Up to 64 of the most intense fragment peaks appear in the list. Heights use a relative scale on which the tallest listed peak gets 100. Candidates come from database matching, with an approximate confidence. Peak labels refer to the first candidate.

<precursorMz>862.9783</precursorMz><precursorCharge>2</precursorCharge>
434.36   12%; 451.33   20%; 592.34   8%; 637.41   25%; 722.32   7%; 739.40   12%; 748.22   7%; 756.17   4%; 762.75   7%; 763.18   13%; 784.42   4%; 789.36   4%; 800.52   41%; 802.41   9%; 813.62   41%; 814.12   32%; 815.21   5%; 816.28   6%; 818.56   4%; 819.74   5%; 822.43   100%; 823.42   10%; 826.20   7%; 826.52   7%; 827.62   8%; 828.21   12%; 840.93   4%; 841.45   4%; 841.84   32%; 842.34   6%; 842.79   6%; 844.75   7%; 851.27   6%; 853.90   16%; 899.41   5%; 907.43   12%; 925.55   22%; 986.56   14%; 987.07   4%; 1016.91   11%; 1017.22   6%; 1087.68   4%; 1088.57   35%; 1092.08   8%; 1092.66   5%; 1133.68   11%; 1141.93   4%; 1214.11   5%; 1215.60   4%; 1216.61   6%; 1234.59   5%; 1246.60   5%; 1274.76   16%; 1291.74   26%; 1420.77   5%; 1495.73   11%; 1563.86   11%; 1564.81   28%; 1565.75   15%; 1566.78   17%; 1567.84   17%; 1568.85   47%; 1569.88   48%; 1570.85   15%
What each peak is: {"y_1": 451.33, "y_2": 637.41, "y_3": 800.52, "y_4": 899.41, "y_5": 986.56, "y_6": 1133.68, "y_7": 1234.59, "y_8": 1291.74, "b_3": 592.34, "b_4": 739.40, "b_5": 826.52, "b_6": 925.55, "b_7": 1088.57, "b_8": 1274.76, "y_7-H2O": 1216.61, "b_6-H2O": 907.43, "a_8": 1246.60, "b_1 or y_1-NH3": 434.36, "precursor-H2O++": 853.90}
Ranked matches: {"[TMTpro]-EGTFSVYWK[TMTpro]": "very high, 99%"}
Modifications: a TMTpro tag on the N-terminus and a TMTpro tag on K9; Formula: C70[13C]14H123N13[15N]4O21; Monoisotopic mass: 1723.9431 Da; Precursor mass error: -0.6 ppm; Neutral mass: 1723.942 Da; Order not fixed by the main ion series: none

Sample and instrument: The sample was prepared from Streptomyces formicae. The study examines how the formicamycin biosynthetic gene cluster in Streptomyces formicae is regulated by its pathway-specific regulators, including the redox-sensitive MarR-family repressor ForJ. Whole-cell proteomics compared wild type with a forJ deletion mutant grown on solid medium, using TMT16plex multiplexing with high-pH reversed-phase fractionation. Recorded for this sample: material: whole-cell biomass; medium: SFM agar; time: 5 days growth. Proteins were subjected to digestion with trypsin. The peptide ions were fragmented by CID; the mass spectrometer was Orbitrap Eclipse. Fragment m/z values are accurate only to about 0.5.